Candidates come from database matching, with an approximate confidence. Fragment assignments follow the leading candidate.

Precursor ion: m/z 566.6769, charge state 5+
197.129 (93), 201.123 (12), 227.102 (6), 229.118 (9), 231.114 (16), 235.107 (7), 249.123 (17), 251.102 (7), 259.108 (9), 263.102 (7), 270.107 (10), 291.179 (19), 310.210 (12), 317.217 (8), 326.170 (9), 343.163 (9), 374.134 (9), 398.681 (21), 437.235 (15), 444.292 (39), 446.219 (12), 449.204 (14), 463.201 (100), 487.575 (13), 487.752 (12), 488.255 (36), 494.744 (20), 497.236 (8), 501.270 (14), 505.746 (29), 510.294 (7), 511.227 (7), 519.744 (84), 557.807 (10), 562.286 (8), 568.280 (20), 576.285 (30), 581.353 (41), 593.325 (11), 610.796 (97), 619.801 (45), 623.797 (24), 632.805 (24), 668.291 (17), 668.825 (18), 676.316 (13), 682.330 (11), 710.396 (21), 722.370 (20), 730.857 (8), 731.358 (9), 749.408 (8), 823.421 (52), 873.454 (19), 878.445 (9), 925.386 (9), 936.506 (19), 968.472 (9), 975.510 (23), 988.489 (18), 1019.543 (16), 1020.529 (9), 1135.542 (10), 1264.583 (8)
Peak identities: 444.29 = y4; 581.35 = y5 +H; 291.18 = y5^2+; 710.40 = y6 +E; 873.45 = y7 +Y; 437.24 = y7^2+; 988.49 = y8 +D; 494.74 = y8^2+; 1135.54 = y9 +F; 568.28 = y9^2+; 1264.58 = y10 +E; 632.81 = y10^2+; 682.33 = y11^2+ +V; 730.86 = y12^2+ +P; 487.58 = y12^3+; 668.29 = b5; 398.68 = b6^2+ +Q; 925.39 = b7 +E; 463.20 = b7^2+; 519.74 = b8^2+ +L; 576.29 = b9^2+ +L; 619.80 = b10^2+ +S; 623.80 = y10-H2O^2+; 511.23 = b8-NH3^2+; 610.80 = b10-H2O^2+; 676.32 = b11-H2O^2+; 197.13 = int PV; 201.12 = int LS; 229.12 = int VE; 235.11 = int FD-CO; 263.10 = int FD; 326.17 = int PVE; 731.36 = y12^2+ iso1
Best hit: MNREHQELLSMPVEFDYEHGLVR - 99%
Chemical formula: C123H189N35O38S2
Precursor mass error: +3.8 ppm
Backbone bonds with an ion: 15 of 22
Protein match: Vitellogenin-6 (vit-6, P18948)
Order taken from the database: M1-H5, G20-R23

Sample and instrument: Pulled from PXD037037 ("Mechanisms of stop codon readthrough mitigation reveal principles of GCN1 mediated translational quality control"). The study's record names Caenorhabditis elegans and Homo sapiens. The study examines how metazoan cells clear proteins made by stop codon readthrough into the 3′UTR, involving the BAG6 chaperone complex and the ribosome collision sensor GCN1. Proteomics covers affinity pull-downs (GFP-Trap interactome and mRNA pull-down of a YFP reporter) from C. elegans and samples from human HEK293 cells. The protease here was trypsin. Instrument used: Q Exactive HF. Fragmentation used: HCD.